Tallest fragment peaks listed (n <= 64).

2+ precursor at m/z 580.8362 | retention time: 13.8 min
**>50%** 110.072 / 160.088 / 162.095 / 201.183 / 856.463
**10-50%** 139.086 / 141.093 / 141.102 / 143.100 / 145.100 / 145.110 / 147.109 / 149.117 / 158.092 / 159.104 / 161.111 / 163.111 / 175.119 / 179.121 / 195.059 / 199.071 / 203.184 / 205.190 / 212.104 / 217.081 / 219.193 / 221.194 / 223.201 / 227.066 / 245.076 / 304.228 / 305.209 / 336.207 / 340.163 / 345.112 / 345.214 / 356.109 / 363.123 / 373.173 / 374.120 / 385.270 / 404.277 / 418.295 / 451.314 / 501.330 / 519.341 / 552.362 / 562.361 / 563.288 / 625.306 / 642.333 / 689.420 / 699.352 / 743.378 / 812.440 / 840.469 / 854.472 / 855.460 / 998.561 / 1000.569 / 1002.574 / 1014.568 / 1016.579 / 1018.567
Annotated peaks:
175.12 y(1) +R
642.33 y(5)
743.38 y(6) +T
418.30 b(1) +[iTRAQ8plex]-L
519.34 b(2) +T
158.09 y(1)-17
625.31 y(5)-17
501.33 b(2)-18
Suggested sequence: [iTRAQ8plex]-LTPNQQR
ID confidence: leaning, 75%
Competing matches: none

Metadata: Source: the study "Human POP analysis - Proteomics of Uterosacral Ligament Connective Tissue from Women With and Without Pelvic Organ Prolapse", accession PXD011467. The sample derives from Homo sapiens. Sample details: material: uterosacral ligament connective tissue. Cleavage enzyme: trypsin. Data acquired on Q Exactive.